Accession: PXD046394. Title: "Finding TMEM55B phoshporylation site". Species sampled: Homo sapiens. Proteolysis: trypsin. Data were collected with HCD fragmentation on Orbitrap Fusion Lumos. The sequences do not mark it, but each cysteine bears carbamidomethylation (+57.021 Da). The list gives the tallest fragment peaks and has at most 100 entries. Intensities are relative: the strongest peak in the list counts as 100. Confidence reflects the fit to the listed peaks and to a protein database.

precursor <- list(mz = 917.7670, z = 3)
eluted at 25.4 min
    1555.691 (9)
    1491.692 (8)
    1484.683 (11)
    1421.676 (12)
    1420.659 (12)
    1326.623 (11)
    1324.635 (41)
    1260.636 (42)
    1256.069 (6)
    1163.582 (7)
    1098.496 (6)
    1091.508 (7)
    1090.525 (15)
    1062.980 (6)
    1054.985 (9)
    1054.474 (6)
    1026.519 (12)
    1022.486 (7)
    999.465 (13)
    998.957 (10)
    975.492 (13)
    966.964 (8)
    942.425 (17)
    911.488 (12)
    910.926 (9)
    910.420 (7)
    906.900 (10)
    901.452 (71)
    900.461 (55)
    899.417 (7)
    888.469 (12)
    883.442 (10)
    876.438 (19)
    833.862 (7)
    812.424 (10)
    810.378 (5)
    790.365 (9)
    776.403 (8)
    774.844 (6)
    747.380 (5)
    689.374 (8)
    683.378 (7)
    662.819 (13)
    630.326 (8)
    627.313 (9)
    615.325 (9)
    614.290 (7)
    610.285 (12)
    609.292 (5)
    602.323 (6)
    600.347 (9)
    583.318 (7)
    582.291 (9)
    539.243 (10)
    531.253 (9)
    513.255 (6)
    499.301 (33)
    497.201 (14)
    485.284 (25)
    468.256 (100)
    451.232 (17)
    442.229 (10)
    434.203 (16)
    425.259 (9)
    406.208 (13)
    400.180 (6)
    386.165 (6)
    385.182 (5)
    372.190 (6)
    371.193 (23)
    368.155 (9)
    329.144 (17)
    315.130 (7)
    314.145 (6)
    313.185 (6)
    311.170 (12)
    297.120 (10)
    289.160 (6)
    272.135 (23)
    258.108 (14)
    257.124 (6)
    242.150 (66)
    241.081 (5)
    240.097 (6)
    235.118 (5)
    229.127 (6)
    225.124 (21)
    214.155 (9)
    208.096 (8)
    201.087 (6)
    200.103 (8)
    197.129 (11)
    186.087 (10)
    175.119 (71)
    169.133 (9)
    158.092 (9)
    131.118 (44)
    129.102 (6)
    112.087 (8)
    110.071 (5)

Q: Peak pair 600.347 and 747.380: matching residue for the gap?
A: It works out to 147.033, which fits methionine (M) with oxidation (residue mass 147.035).

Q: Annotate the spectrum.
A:
mz,ion
175.119,y1
499.301,y4
600.347,y5
747.380,y6
876.438,y7
975.492,y8
1090.525,y9
614.290,y10^2+
1324.635,y11
662.819,y11^2+
1484.683,y12
1555.691,y13
906.900,y15^2+
942.425,y16^2+
998.957,y17^2+
1062.980,y18^2+
1098.496,y19^2+
242.150,b2
371.193,b3
442.229,b4
627.313,b6
158.092,y1-NH3
583.318,y5-NH3
812.424,y7-CH4SO
1026.519,y9-CH4SO
1163.582,y10-CH4SO
582.291,y10-CH4SO^2+
1260.636,y11-CH4SO
1420.659,y12-CH4SO
1491.692,y13-CH4SO
833.862,y14-NH3^2+
910.420,y16-CH4SO^2+
966.964,y17-CH4SO^2+
1054.474,y18-NH3^2+
225.124,b2-NH3
539.243,b5-NH3
609.292,b6-H2O
610.285,b6-NH3
214.155,a2
257.124,int(ANA)
297.120,int(EAN-H2O)
313.185,int(AQL)
314.145,int(NAQ)
315.130,int(EAN)
329.144,int(QEA)
385.182,int(ANAQ)
386.165,int(EANA)
400.180,int(AEQA)
110.071,H immonium
112.087,R-NH3 immonium
910.926,y16-CH4SO^2+ 13C
999.465,y17^2+ 13C

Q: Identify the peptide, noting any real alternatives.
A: LQEANAQLAEQACPHDVEM[+15.9949]TPVQR
ID confidence: almost certain
Close rivals: none found

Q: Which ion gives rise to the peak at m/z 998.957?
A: The ion at m/z 998.957 is y17^2+, corresponding to the last 17 residues (LAEQACPHDVEMTPVQR), charge 2+.

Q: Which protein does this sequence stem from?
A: Lethal(2) giant larvae protein homolog 1 (LLGL1, Q15334), residues 685 to 708.